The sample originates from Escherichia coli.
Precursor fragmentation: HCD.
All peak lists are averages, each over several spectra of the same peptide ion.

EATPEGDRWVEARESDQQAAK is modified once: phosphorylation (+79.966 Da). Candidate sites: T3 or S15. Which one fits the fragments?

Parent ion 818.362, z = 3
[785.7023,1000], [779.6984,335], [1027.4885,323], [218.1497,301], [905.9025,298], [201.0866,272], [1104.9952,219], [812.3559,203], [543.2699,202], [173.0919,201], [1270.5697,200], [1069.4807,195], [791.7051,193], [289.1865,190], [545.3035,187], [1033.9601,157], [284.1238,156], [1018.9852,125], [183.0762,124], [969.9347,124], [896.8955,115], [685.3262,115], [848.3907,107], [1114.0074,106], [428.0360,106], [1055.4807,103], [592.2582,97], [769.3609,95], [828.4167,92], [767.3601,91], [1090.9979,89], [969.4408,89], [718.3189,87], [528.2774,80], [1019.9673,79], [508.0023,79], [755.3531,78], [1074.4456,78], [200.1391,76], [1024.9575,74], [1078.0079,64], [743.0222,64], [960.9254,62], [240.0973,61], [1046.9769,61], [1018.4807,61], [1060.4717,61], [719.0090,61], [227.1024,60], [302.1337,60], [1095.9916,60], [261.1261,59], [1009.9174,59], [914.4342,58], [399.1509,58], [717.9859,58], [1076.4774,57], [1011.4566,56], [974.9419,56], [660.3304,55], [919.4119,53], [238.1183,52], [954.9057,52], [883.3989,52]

The fragment evidence, b3 at 302.1337, y10 2+ at 592.2582 and b11 at 1270.5697, agrees with S15 but not with T3. The location is S15: EATPEGDRWVEARES[+79.9663]DQQAAK.

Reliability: confident, 99%
Matched peaks: 218.15 = y2; 289.19 = y3; 545.30 = y5; 660.33 = y6; 592.26 = y10 2+; 1076.48 = y18 2+; 717.99 = y18 3+; 201.09 = b2; 302.13 = b3; 1270.57 = b11; 200.14 = y2-H2O; 528.28 = y5-NH3; 543.27 = y10-H3PO4 2+; 828.42 = y14-H3PO4 2+; 914.43 = y16-H3PO4 2+; 1027.49 = y18-H3PO4 2+; 1078.01 = y19-H3PO4 2+; 183.08 = b2-H2O; 284.12 = b3-H2O; 848.39 = b15-H3PO4 2+; 905.90 = b16-H3PO4 2+; 969.93 = b17-H3PO4 2+; 1009.92 = b17-H2O 2+; 1033.96 = b18-H3PO4 2+; 1074.45 = b18-NH3 2+; 1069.48 = b19-H3PO4 2+; 1105.00 = b20-H3PO4 2+; 173.09 = a2; 785.70 = precursor-H3PO4 3+; 812.36 = precursor-H2O 3+; 227.10 = internal PE; 399.15 = internal PEGD; 718.32 = y18 3+ isotope